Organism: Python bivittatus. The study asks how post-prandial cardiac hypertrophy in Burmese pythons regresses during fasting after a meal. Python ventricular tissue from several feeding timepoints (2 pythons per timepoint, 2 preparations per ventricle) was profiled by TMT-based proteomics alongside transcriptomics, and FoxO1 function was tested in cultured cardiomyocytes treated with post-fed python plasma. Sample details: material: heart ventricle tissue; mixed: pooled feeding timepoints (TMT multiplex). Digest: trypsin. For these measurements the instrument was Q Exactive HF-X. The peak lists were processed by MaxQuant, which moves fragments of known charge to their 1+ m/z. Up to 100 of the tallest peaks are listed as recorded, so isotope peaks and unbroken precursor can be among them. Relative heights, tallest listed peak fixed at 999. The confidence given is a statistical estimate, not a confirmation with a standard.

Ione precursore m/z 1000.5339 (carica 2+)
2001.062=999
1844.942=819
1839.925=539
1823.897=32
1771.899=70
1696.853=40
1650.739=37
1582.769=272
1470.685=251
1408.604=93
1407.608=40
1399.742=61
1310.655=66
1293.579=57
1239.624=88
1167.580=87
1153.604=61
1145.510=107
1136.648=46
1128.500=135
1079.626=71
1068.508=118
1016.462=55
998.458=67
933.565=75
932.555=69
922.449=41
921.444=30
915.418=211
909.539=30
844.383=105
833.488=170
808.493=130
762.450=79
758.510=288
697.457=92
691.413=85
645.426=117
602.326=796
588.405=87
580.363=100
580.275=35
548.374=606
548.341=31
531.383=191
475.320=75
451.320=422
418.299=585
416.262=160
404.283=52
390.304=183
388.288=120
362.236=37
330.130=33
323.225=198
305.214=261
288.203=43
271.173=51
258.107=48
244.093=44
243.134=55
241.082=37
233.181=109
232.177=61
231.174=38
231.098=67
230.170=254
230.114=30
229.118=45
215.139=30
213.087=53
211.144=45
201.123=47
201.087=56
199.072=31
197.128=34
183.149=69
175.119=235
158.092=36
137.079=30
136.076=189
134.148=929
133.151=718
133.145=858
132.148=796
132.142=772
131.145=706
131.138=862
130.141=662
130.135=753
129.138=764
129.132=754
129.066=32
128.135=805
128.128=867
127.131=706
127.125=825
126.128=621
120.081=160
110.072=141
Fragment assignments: y1 +R at 175.119; y2 +L at 288.203; y4 +GA at 416.262; y6 +GE at 602.326; y9 +GFD at 921.444; y10 +F at 1068.508; y11 +V at 1167.580; y15 at 1582.769; b1 +[TMTpro]-L at 418.299; b2 +I at 531.383; b3 +C[Carbamidomethyl] at 691.413; b4 +A at 762.450; b5 +A at 833.488; b6 +V at 932.555; b7 +F at 1079.626; b8 +G at 1136.648; y1-NH3 at 158.092; y2-NH3 at 271.173; a1 at 390.304; GEG internal at 244.093; EGA internal at 258.107; imm(F) at 120.081; intact tag at 305.214; reporter ion at 126.128; reporter ion at 127.125; reporter ion at 127.131; reporter ion at 128.128; reporter ion at 128.135; reporter ion at 129.132; reporter ion at 129.138; reporter ion at 130.135; reporter ion at 130.141; reporter ion at 131.138; reporter ion at 131.145; reporter ion at 132.142; reporter ion at 132.148; reporter ion at 133.145; reporter ion at 133.151; reporter ion at 134.148; b6 isotope at 933.565
Candidate sequences:
1. [TMTpro]-LIC[Carbamidomethyl]AAVFGFDGEGALR, secure
Molecular formula: C84[13C]7H143N21[15N]2O25S; Error: +0.5 ppm; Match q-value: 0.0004; Protein: Major vault protein (MVP, A0A9F2NVN6); Residues whose order the peaks leave open: F9-D10, G11-E12, G13-A14